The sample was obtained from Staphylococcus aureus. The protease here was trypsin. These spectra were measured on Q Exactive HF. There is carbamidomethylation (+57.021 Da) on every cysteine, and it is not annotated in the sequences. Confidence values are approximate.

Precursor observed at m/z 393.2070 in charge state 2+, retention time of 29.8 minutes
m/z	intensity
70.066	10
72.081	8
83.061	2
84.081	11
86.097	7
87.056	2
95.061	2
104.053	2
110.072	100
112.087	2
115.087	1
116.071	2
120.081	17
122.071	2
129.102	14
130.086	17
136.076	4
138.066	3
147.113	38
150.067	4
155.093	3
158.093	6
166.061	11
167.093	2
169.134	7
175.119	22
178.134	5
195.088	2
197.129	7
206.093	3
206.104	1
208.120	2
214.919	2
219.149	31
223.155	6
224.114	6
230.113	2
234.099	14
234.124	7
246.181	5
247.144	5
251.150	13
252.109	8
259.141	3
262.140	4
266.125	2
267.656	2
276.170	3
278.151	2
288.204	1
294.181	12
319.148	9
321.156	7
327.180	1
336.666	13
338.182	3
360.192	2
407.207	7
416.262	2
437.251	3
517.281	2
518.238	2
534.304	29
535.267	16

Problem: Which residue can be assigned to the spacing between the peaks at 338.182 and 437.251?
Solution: Taking the difference yields 99.069, in agreement with valine (V), residue mass 99.068.

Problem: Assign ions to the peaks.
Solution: 70.066 -> immonium P, 72.081 -> immonium V, 87.056 -> a2, 110.072 -> immonium H, 112.087 -> immonium R-NH3, 136.076 -> immonium Y, 158.093 -> y1-NH3, 167.093 -> internal-GH-CO, 169.134 -> internal-PV-CO, 175.119 -> y1, 195.088 -> internal-GH, 197.129 -> internal-PV, 224.114 -> a3, 234.099 -> b3-H2O, 252.109 -> b3, 259.141 -> y4-NH3^2, 267.656 -> y4^2, 321.156 -> y2-NH3, 338.182 -> y2, 360.192 -> internal-PVY, 437.251 -> y3, 517.281 -> y4-NH3, 534.304 -> y4

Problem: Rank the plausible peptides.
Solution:
1. GGHPVYR (prob. 0.98)

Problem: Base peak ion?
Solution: The identity of the m/z 110.072 peak is immonium H: the immonium ion of histidine.

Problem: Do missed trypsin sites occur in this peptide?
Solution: The peptide contains none.

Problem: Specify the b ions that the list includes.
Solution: b3.

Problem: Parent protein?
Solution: Leucine--tRNA ligase (leuS, P67512), residues 178 to 184.